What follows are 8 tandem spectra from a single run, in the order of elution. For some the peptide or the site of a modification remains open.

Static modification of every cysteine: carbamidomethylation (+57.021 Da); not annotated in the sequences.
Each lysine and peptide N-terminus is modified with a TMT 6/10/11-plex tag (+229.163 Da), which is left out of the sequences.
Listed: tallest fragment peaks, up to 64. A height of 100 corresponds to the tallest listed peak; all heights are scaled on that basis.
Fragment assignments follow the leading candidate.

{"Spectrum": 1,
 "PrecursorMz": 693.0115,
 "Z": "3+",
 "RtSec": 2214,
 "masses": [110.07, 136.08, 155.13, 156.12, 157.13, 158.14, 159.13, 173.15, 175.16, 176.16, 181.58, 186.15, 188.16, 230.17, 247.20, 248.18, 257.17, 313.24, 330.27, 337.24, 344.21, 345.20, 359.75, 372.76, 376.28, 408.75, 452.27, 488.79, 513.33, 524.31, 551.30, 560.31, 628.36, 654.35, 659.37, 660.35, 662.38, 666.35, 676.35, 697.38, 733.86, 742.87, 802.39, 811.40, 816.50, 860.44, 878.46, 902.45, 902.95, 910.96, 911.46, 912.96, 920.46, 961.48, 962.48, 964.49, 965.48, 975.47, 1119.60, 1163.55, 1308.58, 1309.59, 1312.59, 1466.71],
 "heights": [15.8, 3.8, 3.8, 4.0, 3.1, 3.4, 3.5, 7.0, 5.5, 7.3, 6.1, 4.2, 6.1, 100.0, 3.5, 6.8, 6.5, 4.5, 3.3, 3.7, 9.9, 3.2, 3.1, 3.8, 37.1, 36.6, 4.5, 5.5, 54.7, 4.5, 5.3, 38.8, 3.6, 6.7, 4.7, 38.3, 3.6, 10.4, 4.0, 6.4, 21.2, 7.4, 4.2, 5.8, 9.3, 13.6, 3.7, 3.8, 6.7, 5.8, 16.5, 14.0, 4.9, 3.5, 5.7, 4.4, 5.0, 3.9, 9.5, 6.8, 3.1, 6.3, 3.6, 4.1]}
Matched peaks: 376.28 y1 +K, 513.33 y2 +H, 257.17 y2(2+), 628.36 y3 +D, 878.46 y5 +YS, 344.21 b1 +N, 816.50 b3 +KN(+0.98), 408.75 b3(2+), 697.38 y4-H2O, 860.44 y5-H2O, 975.47 y6-H2O, 1163.55 y8-H3PO4, 965.48 b4-H2O, 551.30 b6-H3PO4(2+), 676.35 b8-H3PO4(2+), 1466.71 b9-H3PO4, 733.86 b9-H3PO4(2+), 802.39 b10-H3PO4(2+), 660.35 p-H3PO4(3+), 110.07 Imm-H, 136.08 Imm-Y, 230.17 intact tag
Candidate peptides: {"NKN(+0.98)S(+79.97)TDYSDHK": 0.55, "other": 0.45}
Observed mass: 2076.013 Da

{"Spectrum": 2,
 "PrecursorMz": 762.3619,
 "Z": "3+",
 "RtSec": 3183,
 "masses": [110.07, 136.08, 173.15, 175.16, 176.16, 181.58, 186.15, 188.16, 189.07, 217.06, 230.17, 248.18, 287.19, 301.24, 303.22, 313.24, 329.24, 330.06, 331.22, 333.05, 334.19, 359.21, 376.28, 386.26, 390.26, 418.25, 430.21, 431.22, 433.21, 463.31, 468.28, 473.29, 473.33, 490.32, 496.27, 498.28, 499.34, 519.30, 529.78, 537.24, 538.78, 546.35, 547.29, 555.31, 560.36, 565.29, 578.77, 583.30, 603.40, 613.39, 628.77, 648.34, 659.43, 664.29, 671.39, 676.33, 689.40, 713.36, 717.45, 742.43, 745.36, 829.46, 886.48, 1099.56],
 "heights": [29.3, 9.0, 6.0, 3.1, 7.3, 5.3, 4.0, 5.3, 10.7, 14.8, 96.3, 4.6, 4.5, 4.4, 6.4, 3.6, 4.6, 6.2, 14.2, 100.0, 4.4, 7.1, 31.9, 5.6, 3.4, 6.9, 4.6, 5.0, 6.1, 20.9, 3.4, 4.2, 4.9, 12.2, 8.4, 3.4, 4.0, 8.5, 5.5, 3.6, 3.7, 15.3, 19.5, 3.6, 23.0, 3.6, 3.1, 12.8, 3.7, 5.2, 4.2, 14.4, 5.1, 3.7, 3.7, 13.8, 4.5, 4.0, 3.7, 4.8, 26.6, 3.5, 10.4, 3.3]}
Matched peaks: 376.28 y1 +K, 490.32 y2 +N, 603.40 y3 +I, 717.45 y4 +N, 329.24 b1 +V, 386.26 b2 +G, 499.34 b3 +I, 613.39 b4 +N, 742.43 b5 +E, 829.46 b6 +S, 886.48 b7 +G, 473.29 y2-NH3, 301.24 a1, 110.07 Imm-H, 230.17 intact tag
Candidate peptides: {"VGINESGHM(+15.99)S(+79.97)N(+0.98)DNINK with an M+1 precursor": 0.80, "other": 0.20}
Observed mass: 2284.064 Da (M+1 peak)

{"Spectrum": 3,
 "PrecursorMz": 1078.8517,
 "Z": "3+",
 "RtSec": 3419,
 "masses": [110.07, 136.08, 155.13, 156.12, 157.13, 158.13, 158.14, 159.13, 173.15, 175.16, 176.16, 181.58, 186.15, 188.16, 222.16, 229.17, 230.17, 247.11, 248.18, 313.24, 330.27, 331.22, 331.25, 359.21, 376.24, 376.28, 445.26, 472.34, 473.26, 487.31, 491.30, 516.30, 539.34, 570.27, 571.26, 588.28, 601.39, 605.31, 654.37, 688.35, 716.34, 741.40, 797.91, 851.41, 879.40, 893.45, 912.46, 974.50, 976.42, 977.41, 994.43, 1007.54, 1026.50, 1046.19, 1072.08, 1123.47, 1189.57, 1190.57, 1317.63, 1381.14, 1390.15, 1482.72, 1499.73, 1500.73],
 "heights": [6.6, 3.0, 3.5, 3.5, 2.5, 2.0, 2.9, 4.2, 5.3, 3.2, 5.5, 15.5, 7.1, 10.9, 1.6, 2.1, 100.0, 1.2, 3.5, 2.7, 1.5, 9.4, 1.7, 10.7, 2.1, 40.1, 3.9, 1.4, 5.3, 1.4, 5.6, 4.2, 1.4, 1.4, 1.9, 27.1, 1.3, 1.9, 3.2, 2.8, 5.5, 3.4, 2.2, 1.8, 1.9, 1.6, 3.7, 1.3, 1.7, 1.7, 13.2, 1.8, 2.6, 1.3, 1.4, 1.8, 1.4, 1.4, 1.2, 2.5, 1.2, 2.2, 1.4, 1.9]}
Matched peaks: 376.28 y1 +K, 491.30 y2 +D, 654.37 y3 +Y, 741.40 y4 +S, 912.46 y6 +GN, 1026.50 y7 +N, 1189.57 y8 +Y, 1317.63 y9 +Q, 1381.14 y18(2+), 359.21 b1 +E, 473.26 b2 +N, 588.28 b3 +D, 716.34 b4 +Q, 879.40 b5 +Y, 994.43 b6 +D, 1123.47 b7 +E, 1499.73 y11-H3PO4, 570.27 b3-H2O, 571.26 b3-NH3, 976.42 b6-H2O, 977.41 b6-NH3, 331.22 a1, 445.26 a2, 688.35 a4, 851.41 a5, 487.31 internal EK, 136.08 Imm-Y, 230.17 intact tag, 1190.57 y8 isotope, 1500.73 y11-H3PO4 isotope
Candidate peptides: {"ENDQYDEKRS(+79.97)IQYNGNSYDK with an M+1 precursor": 0.95}
Cleavages seen: 15 of 19; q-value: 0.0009; Protein's organism: Plasmodium falciparum; Observed mass: 3233.533 Da (M+1 peak); Residues whose order the peaks leave open: K8-I11, G15-N16

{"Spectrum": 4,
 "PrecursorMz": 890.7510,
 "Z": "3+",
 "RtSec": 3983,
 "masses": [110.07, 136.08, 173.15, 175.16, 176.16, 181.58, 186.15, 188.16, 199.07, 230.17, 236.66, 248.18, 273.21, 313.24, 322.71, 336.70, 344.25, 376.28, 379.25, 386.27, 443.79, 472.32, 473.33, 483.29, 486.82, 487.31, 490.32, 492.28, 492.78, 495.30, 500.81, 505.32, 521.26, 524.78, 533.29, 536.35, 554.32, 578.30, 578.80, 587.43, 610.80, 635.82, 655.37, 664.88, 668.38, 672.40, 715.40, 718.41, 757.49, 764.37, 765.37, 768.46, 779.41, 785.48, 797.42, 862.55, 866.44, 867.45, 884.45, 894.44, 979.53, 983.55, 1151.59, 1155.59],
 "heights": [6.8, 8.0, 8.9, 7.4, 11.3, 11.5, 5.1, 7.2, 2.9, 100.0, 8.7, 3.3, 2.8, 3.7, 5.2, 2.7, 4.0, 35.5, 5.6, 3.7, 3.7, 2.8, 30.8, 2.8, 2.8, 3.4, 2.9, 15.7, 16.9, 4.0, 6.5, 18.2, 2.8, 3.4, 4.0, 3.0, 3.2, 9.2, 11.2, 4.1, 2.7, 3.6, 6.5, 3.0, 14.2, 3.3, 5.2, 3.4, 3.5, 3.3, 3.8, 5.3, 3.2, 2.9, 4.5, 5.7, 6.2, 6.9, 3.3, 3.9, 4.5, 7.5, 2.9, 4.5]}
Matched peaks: 376.28 y1 +K, 505.32 y2 +E, 668.38 y3 +Y, 797.42 y4 +E, 386.27 b1 +R, 672.40 b4 +NAT, 336.70 b4(2+), 785.48 b5 +L, 487.31 y2-H2O, 779.41 y4-H2O, 866.44 y5-H3PO4, 979.53 y6-H3PO4, 483.29 b2-NH3, 554.32 b3-NH3, 655.37 b4-NH3, 768.46 b5-NH3, 983.55 b7-CH4SO, 1155.59 b9-CH4SO, 472.32 a2, 757.49 a5, 136.08 Imm-Y, 230.17 intact tag, 867.45 y5-H3PO4 isotope
Candidate peptides: {"RNATLM(+15.99)DGDNSGNLS(+79.97)EYEK with an M+2 precursor": 0.75, "RNATLM(+15.99)DGDNS(+79.97)GNLSEYEK with an M+2 precursor": 0.25}
Protein's organism: Plasmodium falciparum; Observed mass: 2669.231 Da (M+2 peak)

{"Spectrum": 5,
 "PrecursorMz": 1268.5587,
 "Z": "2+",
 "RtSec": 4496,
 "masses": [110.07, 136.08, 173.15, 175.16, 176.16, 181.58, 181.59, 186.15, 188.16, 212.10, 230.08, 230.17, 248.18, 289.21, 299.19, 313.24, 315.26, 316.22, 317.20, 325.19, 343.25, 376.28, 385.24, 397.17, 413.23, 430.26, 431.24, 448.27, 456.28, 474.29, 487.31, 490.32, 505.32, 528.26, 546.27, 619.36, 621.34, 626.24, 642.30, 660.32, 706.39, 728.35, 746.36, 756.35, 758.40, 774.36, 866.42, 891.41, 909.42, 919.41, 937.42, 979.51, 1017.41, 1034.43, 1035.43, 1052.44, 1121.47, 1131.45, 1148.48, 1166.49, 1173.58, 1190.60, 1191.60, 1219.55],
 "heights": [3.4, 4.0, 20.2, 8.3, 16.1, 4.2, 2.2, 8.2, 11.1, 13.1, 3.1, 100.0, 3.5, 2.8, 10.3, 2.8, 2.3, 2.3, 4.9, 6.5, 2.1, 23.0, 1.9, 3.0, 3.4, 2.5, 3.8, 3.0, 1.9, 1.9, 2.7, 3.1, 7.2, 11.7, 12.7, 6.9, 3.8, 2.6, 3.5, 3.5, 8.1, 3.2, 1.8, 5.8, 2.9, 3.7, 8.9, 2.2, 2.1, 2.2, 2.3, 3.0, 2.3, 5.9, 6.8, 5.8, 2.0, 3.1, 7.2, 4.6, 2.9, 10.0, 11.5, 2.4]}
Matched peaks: 376.28 y1 +K, 505.32 y2 +E, 619.36 y3 +N, 706.39 y4 +S, 866.42 y5 +C, 979.51 y6 +I, 1190.60 y8 +PN, 397.17 b1 +S(+79.97), 626.24 b3 +ND, 487.31 y2-H2O, 1173.58 y8-NH3, 413.23 b2-H3PO4, 528.26 b3-H3PO4, 642.30 b4-H3PO4, 756.35 b5-H3PO4, 919.41 b6-H3PO4, 1034.43 b7-H3PO4, 1148.48 b8-H3PO4, 325.19 internal PNI, 136.08 Imm-Y, 230.17 intact tag, 1035.43 b7-H3PO4 isotope, 1191.60 y8 isotope
Candidate peptides: {"S(+79.97)NDNNYDNVPNICSNEK with an M+1 precursor": 0.90}
Cleavages seen: 9 of 16; Protein's organism: Plasmodium falciparum; Observed mass: 2535.103 Da (M+1 peak); Residues whose order the peaks leave open: N2-D3, N4-V9, P10-N11

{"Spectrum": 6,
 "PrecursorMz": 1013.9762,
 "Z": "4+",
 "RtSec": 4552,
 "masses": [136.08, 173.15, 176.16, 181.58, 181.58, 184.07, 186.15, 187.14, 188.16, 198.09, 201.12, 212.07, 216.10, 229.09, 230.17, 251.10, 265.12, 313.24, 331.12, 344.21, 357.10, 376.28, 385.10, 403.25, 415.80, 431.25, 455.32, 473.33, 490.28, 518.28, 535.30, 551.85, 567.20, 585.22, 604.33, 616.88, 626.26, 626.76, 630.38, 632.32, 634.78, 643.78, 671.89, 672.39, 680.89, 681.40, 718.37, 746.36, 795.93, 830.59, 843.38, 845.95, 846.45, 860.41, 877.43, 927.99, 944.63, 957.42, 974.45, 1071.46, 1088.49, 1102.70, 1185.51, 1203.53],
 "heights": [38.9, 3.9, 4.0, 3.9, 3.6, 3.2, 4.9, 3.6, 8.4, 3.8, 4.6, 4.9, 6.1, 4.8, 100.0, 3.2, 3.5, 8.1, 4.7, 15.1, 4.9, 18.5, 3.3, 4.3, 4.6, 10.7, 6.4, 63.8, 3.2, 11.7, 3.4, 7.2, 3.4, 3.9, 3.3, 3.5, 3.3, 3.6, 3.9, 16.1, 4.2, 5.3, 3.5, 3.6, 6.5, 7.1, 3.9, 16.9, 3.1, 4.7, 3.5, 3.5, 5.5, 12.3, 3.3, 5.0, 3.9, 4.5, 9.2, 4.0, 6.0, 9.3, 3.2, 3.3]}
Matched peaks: 376.28 y1 +K, 473.33 y2 +P, 830.59 y3 +K, 415.80 y3(2+), 944.63 y4 +N, 1102.70 y6 +GT, 551.85 y6(2+), 680.89 y8(2+) +EE, 845.95 y11(2+) +TND, 344.21 b1 +N, 431.25 b2 +S, 518.28 b3 +S, 632.32 b4 +N, 746.36 b5 +N, 860.41 b6 +N, 974.45 b7 +N, 1088.49 b8 +N, 455.32 y2-H2O, 671.89 y8-H2O(2+), 843.38 b6-NH3, 957.42 b7-NH3, 1071.46 b8-NH3, 1185.51 b9-NH3, 403.25 a2, 490.28 a3, 604.33 a4, 718.37 a5, 198.09 internal TN-H2O, 201.12 internal IS, 216.10 internal TN, 229.09 internal NN, 265.12 internal YT, 331.12 internal TND, 630.38 internal GTNK, 136.08 Imm-Y, 230.17 intact tag, 672.39 y8-H2O(2+) isotope, 681.40 y8(2+) isotope, 846.45 y11(2+) isotope
Candidate peptides: {"NSSNNNNNNT(+79.97)IVDISDGDYTNDEEGTNKPK with an M+2 precursor": 0.50, "NSSNNNNNNTIVDIS(+79.97)DGDYTNDEEGTNKPK with an M+2 precursor": 0.25, "NSSNNNNNNTIVDISDGDY(+79.97)TNDEEGTNKPK with an M+2 precursor": 0.20}
Protein's organism: Plasmodium falciparum; Observed mass: 4051.876 Da (M+2 peak)

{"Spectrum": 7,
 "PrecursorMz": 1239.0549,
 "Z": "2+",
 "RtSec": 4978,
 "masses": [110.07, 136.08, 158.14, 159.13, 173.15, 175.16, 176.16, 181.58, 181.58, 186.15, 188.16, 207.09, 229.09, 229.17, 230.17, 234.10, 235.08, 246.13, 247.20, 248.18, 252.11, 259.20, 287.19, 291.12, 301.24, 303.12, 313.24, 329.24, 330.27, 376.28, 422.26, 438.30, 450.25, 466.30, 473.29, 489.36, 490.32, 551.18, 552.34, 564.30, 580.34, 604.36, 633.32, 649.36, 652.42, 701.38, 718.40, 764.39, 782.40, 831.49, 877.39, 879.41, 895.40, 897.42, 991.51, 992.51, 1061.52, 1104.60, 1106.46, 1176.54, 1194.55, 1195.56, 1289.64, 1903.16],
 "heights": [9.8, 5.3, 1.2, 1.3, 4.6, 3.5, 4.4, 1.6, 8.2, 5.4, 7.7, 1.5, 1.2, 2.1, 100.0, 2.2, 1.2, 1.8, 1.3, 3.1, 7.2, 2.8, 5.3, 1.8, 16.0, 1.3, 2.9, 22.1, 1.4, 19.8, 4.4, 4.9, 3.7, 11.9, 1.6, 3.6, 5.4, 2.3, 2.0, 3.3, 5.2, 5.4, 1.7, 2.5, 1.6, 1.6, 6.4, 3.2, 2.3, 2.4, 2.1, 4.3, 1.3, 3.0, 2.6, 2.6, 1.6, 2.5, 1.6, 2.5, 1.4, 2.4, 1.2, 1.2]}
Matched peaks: 376.28 y1 +K, 490.32 y2 +N, 604.36 y3 +N, 718.40 y4 +N, 831.49 y5 +I, 991.51 y6 +C, 1104.60 y7 +I, 329.24 b1 +V, 466.30 b2 +H, 580.34 b3 +N, 473.29 y2-NH3, 701.38 y4-NH3, 649.36 b4-H3PO4, 764.39 b5-H3PO4, 879.41 b6-H3PO4, 301.24 a1, 438.30 a2, 552.34 a3, 110.07 Imm-H, 230.17 intact tag, 992.51 y6 isotope
Candidate peptides: {"VHNS(+79.97)DDLS(+79.97)DICINNNK with an M+1 precursor": 0.99}
Cleavages seen: 10 of 15; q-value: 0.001; Protein's organism: Plasmodium falciparum; Observed mass: 2476.095 Da (M+1 peak); Residues whose order the peaks leave open: S4-D9

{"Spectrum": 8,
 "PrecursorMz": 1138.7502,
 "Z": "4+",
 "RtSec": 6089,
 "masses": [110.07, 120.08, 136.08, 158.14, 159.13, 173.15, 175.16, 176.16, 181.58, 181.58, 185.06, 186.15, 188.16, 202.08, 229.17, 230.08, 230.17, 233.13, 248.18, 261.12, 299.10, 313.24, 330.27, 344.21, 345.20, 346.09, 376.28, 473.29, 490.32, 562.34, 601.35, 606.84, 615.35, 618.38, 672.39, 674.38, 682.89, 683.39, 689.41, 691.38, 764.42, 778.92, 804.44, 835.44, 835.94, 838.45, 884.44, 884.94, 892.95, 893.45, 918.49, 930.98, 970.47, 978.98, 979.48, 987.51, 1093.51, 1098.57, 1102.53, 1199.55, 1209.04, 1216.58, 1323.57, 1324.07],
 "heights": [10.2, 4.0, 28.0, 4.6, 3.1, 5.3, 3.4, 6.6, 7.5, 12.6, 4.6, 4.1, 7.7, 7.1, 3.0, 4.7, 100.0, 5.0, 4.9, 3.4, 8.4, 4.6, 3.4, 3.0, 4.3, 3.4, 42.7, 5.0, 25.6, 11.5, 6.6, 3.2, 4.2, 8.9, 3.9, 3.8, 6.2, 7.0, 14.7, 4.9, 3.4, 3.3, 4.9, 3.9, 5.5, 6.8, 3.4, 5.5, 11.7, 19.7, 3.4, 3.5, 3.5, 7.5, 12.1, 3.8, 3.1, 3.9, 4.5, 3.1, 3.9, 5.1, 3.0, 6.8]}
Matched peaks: 376.28 y1 +K, 490.32 y2 +N, 618.38 y3 +Q, 689.41 y4 +A, 804.44 y5 +D, 918.49 y6 +N, 615.35 b6(2+), 835.44 b9(2+) +YYN, 892.95 b10(2+) +D, 978.98 b12(2+) +GD, 1093.51 b14(2+) +ND, 1323.57 b18(2+), 473.29 y2-NH3, 601.35 y3-NH3, 672.39 y4-NH3, 987.51 y7-H3PO4, 1102.53 y8-H3PO4, 1216.58 y9-H3PO4, 606.84 b6-NH3(2+), 884.44 b10-NH3(2+), 970.47 b12-NH3(2+), 346.09 internal DDD, 136.08 Imm-Y, 230.17 intact tag, 835.94 b9(2+) isotope, 884.94 b10-NH3(2+) isotope, 893.45 b10(2+) isotope, 979.48 b12(2+) isotope, 1324.07 b18(2+) isotope
Candidate peptides: {"KNERENYYNDGDNDDDDDISNYLNDS(+79.97)NDAQNK with an M+2 precursor": 0.90}
Cleavages seen: 12 of 31; Protein's organism: Plasmodium falciparum; Observed mass: 4550.972 Da (M+2 peak); Residues whose order the peaks leave open: K1-N6, Y7-N9, G11-D12, N13-D14, I19-S26

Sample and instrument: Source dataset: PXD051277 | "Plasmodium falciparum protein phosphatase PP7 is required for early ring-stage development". Species of origin: Plasmodium falciparum 3D7. Saponin-lysed schizont pellets, urea lysis, LysC/trypsin digestion, TMT10plex labelling and pooling, SMOAC (TiO2 then Fe-NTA) phosphopeptide enrichment, basic reversed-phase fractionation; Orbitrap Eclipse with HCD MS2 or SPS-MS3 acquisition. Sample conditions: strain: 3D7 DiCre PP7-HA:loxP; material: schizonts (saponin-lysed parasite pellet); medium: RPMI 1640 with Albumax II in human erythrocytes; extract: SMOAC phosphopeptide enrichment, basic reversed-phase fractionation; tmt channels: vehicle (DMSO) vs rapamycin-induced PP7 disruption, 5 each; fraction: fraction 4. Digest: trypsin. Instrument used: Orbitrap Eclipse. Fragmentation used: HCD.